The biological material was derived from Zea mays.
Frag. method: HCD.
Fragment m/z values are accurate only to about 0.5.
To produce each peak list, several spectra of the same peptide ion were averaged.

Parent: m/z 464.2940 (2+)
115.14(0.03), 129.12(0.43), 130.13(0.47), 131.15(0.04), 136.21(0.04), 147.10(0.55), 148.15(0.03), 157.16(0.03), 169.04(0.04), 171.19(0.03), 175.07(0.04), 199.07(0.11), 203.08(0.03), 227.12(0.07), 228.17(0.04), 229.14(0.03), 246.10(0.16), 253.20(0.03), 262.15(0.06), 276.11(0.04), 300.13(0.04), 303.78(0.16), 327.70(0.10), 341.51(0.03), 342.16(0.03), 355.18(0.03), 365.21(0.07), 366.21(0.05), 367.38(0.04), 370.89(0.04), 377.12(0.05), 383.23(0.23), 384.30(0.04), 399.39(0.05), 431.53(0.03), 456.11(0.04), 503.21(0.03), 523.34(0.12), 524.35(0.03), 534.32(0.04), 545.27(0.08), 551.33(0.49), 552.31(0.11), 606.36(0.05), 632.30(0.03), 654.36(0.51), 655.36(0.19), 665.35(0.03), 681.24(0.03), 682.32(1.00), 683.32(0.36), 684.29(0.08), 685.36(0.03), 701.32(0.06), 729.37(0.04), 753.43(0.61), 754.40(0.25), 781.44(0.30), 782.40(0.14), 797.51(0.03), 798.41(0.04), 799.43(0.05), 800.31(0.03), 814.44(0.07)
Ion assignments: 129.12: y1-H2O, 147.10: y1, 199.07: a2, 227.12: b2, 246.10: y2, 355.18: a3, 365.21: b3-H2O, 377.12: y3, 383.23: b3, 384.30: b3 M+1, 523.34: a5, 534.32: b5-NH3, 545.27: y5, 551.33: b5, 552.31: b5 M+1, 665.35: b6-NH3, 682.32: b6, 683.32: b6 M+1, 701.32: y6, 781.44: b7, 782.40: b7 M+1, 797.51: y7-NH3, 814.44: y7
Putative peptide: LLRPAMVK - confident
Modifications: none
Theoretical neutral mass: 926.5735 Da
Share of listed intensity explained: 56%
Bond coverage: 6 of 7
Order not fixed by the main ion series: P4-A5